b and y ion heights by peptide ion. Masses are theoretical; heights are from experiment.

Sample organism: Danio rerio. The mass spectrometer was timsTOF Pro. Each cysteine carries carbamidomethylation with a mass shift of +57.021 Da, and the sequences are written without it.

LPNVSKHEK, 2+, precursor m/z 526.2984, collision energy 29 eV
276.155 100 y2
413.214 31 y3
424.255 14 b4
541.309 14 y4
628.341 61 y5
727.410 81 y6
841.453 70 y7
938.505 38 y8

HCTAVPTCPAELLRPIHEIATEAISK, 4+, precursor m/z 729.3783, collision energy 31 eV
285.129 10 b5^2
298.097 22 b2
347.229 26 y3
384.179 19 b7^2
399.145 32 b3
418.266 28 y4
464.194 30 b8^2
470.182 37 b4
512.721 27 b9^2
547.309 16 y5
549.793 30 y10^2
569.250 100 b5
612.760 21 b11^2
648.356 11 y6
666.303 26 b6
669.302 19 b12^2
719.393 22 y7
767.350 44 b7
789.454 5 y14^2
803.895 13 b14^2
832.477 16 y8
845.996 27 y15^2
908.964 31 b16^2
910.517 39 y16^2
927.381 22 b8
946.036 22 y17^2
961.520 17 y9
994.562 89 y18^2
1042.014 13 b18^2
1074.578 21 y19^2
1125.102 15 y20^2
1173.628 10 y21^2

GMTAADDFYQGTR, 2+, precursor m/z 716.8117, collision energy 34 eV
189.069 31 b2
276.167 28 y2
290.117 43 b3
333.188 20 y3
361.154 39 b4
432.191 28 b5
461.247 70 y4
547.218 48 b6
624.310 100 y5
662.245 15 b7
771.378 76 y6
809.313 15 b8
886.405 57 y7
1001.432 74 y8
1072.469 47 y9
1100.435 6 b10
1143.506 32 y10
1244.554 45 y11

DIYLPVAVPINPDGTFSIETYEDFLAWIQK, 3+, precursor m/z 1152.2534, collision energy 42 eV
275.171 23 y2
388.255 100 y3
392.182 46 b3
505.266 51 b4
574.335 98 y4
602.318 9 b5
645.372 40 y5
701.387 33 b6
758.456 21 y6
771.877 26 y12^2
772.424 35 b7
871.492 75 b8
905.524 18 y7
945.470 21 y15^2
1130.544 57 y19^2
1187.566 10 y20^2
1292.634 45 y22^2
1342.168 31 y23^2
1413.705 10 y11

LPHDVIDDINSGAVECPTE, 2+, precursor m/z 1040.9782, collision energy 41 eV
346.161 100 y3
506.192 39 y4
562.298 28 b5
635.234 29 y5
675.382 18 b6
734.303 62 y6
790.409 25 b7
862.361 18 y8
905.436 25 b8
949.393 6 y9
1018.520 34 b9
1063.436 6 y10
1132.563 30 b10
1219.595 15 b11
1276.617 27 b12
1291.547 8 y12
1446.722 14 b14

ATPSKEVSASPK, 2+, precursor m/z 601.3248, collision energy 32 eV
331.198 75 y3
485.272 73 b5
489.267 93 y5
588.335 80 y6
717.378 54 y7
845.473 100 y8
932.505 66 y9
1029.557 86 y10

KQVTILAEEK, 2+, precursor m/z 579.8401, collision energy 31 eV
276.155 63 y2
356.229 63 b3
405.198 100 y3
457.277 73 b4
476.235 59 y4
570.361 80 b5
589.319 82 y5
683.445 41 b6
702.403 56 y6
754.482 11 b7
803.451 40 y7
883.525 46 b8
902.519 48 y8
1030.578 13 y9

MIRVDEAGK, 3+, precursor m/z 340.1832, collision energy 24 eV
275.171 45 y3
387.709 55 y7^2
401.233 62 b3
404.214 32 y4
444.251 100 y8^2
500.301 38 b4
519.241 70 y5
615.328 53 b5
618.309 17 y6
744.371 44 b6

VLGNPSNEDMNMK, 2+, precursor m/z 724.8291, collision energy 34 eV
213.160 100 b2
270.181 41 b3
384.224 67 b4
392.196 30 y3
481.277 30 b5
523.237 58 y4
638.264 39 y5
767.306 9 y6
881.349 25 y7
968.381 30 y8
1065.434 57 y9
1236.498 21 y11
1302.545 32 b12